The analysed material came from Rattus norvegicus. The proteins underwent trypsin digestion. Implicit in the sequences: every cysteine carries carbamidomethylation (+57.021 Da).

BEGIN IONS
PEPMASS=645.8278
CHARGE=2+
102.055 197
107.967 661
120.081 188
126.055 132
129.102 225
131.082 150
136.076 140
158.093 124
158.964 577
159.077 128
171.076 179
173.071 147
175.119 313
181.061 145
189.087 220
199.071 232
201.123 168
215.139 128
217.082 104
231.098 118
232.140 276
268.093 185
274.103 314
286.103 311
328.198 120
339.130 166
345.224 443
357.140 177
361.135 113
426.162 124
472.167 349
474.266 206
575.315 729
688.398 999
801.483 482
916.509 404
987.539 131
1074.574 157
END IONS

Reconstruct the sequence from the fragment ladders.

Precursor m/z 645.8278, charge 2+, neutral mass 1289.641 Da.

Beginning at water plus a proton (19.018), read the y ions from the C-terminus:
y1 175.119: +156.101 = R
y2 232.140: +57.021 = G
y3 345.224: +113.084 = L/I
y4 474.266: +129.042 = E
y5 575.315: +101.049 = T
y6 688.398: +113.083 = L/I
y7 801.483: +113.085 = L/I
y8 916.509: +115.026 = D
y9 987.539: +71.030 = A
y10 1074.574: +87.035 = S
Delta (MH+ - last y): 216.07 = a gap that fits D + T, or E + S (order open)

Result: [gap 216.07]SADLLTELGR, incomplete where a mass is shown. L = Leu or Ile.

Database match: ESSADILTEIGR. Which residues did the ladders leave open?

216.07 = ES (calculated 216.075)
Peptide mass: 1289.646 Da (calculated).

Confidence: 99%
Peak assignments: 102.055 is a1, 131.082 is internal-SA-CO, 158.093 is y1-NH3, 159.077 is internal-SA, 175.119 is y1, 189.087 is a2, 199.071 is b2-H2O, 215.139 is internal-LT, 217.082 is b2, 231.098 is internal-TE, 232.140 is y2, 274.103 is internal-SAD, 286.103 is b3-H2O, 328.198 is y3-NH3, 345.224 is y3, 357.140 is b4-H2O, 361.135 is internal-SSAD, 472.167 is b5-H2O, 474.266 is y4, 575.315 is y5, 688.398 is y6, 801.483 is y7, 916.509 is y8, 987.539 is y9, 1074.574 is y10